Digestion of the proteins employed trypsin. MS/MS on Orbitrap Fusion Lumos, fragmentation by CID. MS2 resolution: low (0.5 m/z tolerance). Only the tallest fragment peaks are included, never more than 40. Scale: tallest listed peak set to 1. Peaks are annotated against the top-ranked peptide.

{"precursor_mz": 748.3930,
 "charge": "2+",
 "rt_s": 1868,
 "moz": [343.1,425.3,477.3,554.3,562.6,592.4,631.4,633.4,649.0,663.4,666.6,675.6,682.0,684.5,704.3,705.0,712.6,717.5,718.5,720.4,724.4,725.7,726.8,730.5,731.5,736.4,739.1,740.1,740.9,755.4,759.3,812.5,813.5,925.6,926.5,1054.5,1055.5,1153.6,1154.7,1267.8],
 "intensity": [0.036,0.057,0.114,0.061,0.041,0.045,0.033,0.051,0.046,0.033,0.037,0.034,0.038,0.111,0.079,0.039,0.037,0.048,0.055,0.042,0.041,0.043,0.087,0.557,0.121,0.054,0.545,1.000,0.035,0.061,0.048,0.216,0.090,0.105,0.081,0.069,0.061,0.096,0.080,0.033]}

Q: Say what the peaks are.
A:
m/z 477.3: y4
m/z 592.4: y5 +D
m/z 755.4: y6 +Y
m/z 812.5: y7 +G
m/z 925.6: y8 +I
m/z 1054.5: y9 +E
m/z 1153.6: y10 +V
m/z 343.1: b3 +QTI
m/z 684.5: b6 +VEI
m/z 425.3: b4-17
m/z 554.3: b5-17
m/z 724.4: b7-17
m/z 739.1: prec-18^2
m/z 813.5: y7 iso1
m/z 1154.7: y10 iso1

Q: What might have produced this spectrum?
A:
1) QTIVEIGYDSSRK	99%

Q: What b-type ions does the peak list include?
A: b3 and b6.